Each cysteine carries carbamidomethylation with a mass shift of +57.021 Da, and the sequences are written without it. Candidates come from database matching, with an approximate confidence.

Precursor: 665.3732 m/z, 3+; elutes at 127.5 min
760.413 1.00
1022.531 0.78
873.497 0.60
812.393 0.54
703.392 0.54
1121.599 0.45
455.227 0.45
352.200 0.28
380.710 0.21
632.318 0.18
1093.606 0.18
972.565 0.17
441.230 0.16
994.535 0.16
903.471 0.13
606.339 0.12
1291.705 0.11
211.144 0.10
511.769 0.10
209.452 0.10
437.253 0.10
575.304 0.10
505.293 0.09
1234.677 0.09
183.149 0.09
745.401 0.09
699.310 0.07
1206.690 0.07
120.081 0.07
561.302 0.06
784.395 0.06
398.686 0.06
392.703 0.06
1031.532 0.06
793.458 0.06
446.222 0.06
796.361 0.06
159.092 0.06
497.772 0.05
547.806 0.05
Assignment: TYRDYLPLVLGPTAMRK, 90%
Elemental formula: C91H148N24O24S | Mass error: +7.9 ppm | Matched intensity: 84% | Backbone bonds with an ion: 9 of 16 | Source protein: Myeloperoxidase (MPO, P05164) | Protein positions: 458-474 | Precursor neutral mass: 1993.098 Da
Explained peaks:
int(LP-CO)	183.149
int(LP)	211.144
y6²⁺	352.200
y7²⁺	380.710
y8²⁺	437.253
b7-H2O²⁺	446.222
b7²⁺	455.227
y4	505.293
b8²⁺	511.769
b9²⁺	561.302
y5	606.339
b5	699.310
y6	703.392
b13²⁺	745.401
y7	760.413
a6	784.395
b6	812.393
y8	873.497
y9	972.565
a8	994.535
b8	1022.531
a9	1093.606
b9	1121.599
a10	1206.690
b10	1234.677
b11	1291.705

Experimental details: Taxon: Homo sapiens. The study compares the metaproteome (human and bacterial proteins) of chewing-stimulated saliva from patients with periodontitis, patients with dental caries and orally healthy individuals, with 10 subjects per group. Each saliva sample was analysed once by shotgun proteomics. Sample details: material: stimulated saliva; extract: LysC and trypsin digest; method: nano-LC C18 reversed phase, Q Exactive HF, top12 DDA HCD. Fragmentation | HCD.